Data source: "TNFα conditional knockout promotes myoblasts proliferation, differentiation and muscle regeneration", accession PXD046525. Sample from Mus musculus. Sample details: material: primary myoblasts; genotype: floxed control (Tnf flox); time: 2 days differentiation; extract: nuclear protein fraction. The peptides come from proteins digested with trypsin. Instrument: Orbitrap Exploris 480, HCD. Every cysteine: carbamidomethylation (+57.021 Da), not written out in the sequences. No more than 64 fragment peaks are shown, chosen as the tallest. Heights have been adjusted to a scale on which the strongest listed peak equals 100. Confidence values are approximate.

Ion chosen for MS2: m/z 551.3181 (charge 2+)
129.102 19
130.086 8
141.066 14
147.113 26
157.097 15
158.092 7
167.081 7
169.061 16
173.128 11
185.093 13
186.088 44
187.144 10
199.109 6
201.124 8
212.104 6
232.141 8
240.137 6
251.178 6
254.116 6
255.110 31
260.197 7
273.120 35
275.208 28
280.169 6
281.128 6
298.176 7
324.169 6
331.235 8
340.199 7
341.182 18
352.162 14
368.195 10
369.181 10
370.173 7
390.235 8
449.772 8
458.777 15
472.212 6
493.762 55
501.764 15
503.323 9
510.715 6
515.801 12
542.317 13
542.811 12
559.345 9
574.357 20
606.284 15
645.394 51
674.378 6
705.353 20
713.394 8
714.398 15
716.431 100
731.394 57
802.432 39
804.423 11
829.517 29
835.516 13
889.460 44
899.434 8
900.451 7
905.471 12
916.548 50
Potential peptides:
* ANSLAAALDKK 99%
Chemical formula: C47H84N14O16
Theoretical neutral mass: 1100.6190 Da
Error: +2.4 ppm
Share of listed intensity explained: 51%
Protein's organism: Mus musculus
Measured neutral mass: 1100.622 Da
Residues the ladder does not order: none
Identified fragments:
y1-H2O 129.102
y1-NH3 130.086
y1 147.113
a2 158.092
b2-NH3 169.061
internal-SL-CO 173.128
b2 186.088
internal-SL 201.124
b3-H2O 255.110
b3 273.120
y2 275.208
b4-H2O 368.195
b4-NH3 369.181
y3 390.235
y9-H2O++ 449.772
y9++ 458.777
y4 503.323
y10++ 515.801
precursor-H2O++ 542.317
y5 574.357
y6 645.394
y7 716.431
y8 829.517
y9 916.548